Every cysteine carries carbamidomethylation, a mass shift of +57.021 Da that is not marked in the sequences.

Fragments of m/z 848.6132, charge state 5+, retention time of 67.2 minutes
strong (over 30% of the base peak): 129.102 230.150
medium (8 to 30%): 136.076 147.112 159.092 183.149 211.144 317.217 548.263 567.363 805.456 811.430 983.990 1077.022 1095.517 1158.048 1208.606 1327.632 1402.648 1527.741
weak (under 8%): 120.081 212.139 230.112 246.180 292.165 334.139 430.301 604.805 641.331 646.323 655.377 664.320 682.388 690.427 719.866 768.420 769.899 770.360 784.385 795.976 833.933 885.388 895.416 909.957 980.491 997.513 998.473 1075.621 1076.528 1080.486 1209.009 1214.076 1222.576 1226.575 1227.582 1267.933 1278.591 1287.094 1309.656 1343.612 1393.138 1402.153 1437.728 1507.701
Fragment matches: 147.112 y1+, 246.180 y2+, 317.217 y3+, 430.301 y4+, 567.363 y5+, 682.388 y6+, 811.430 y7+, 997.513 y8+, 1226.575 y10+, 1327.632 y11+, 664.320 y11++, 1527.741 y13+, 909.957 y15++, 1076.528 y18++, 1158.048 y19++, 1222.576 y20++, 1287.094 y21++, 230.150 b2+, 1437.728 b12+, 769.899 b13++, 833.933 b14++, 129.102 y1-H2O+, 980.491 y8-NH3+, 1095.517 y9-NH3+, 548.263 y9-NH3++, 1214.076 y20-NH3++, 1278.591 y21-NH3++, 1393.138 y23-NH3++, 212.139 b2-H2O+, 183.149 internal-PI-CO, 211.144 internal-PI, 230.112 internal-TQ, 292.165 internal-YK, 334.139 internal-GEF, 768.420 internal-PIWTRN, 120.081 imm. F, 136.076 imm. Y, 159.092 imm. W, 1227.582 y10+ M+1
Hits: {"TKPIWTRNPDDITQEEYGEFYKSLTNDWEDHLAVK": "99%"}
Mods: none
Formula: C191H280N48O62
Mass error: +1.5 ppm
Share of listed intensity explained: 74%
Backbone bonds with an ion: 19 of 34
Organism: Homo sapiens
Observed mass: 4238.030 Da
Order not shown by the fragments: T1-K2, P3-I12, G18-F20, Y21-K22, S23-L24, N26-D27

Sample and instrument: In terms of species, the sample is from Homo sapiens. The protein sample was treated with trypsin for digestion. The technique used to fragment the peptides was HCD.